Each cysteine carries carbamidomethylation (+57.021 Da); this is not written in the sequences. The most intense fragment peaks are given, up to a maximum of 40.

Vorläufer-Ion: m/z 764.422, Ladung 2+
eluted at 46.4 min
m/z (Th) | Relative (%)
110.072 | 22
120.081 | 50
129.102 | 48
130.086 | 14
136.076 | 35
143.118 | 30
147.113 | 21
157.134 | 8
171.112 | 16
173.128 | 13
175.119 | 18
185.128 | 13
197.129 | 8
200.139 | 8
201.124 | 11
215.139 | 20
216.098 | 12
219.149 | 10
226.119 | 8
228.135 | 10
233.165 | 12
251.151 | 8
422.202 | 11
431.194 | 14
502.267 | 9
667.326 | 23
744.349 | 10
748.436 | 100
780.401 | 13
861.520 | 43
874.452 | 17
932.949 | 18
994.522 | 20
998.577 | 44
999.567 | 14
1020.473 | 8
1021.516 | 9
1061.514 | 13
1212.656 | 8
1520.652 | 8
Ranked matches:
#1 LAMDVHLPYTVLR (firm)
Modifications: none
Monoisotopic mass: 1526.8279 Da
Intensity explained: 48%
Backbone bonds with an ion: 7 of 12
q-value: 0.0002
Protein's organism: Anaerostipes caccae
Measured neutral mass: 1526.829 Da
Order taken from the database: L1-A2, P8-L12
Identified fragments: 110.07: immonium H, 136.08: immonium Y, 157.13: a2+, 173.13: internal-TV-CO, 175.12: y1+, 185.13: b2+, 201.12: internal-TV, 251.15: internal-HL, 431.19: b4+, 667.33: b6+, 748.44: y6+, 780.40: b7+, 861.52: y7+, 998.58: y8+, 1212.66: y10+

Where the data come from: Species in the dataset: Anaerostipes caccae and Pseudoramibacter alactolyticus. enzyme=trypsin. Spectra from Q Exactive, fragmentation method HCD.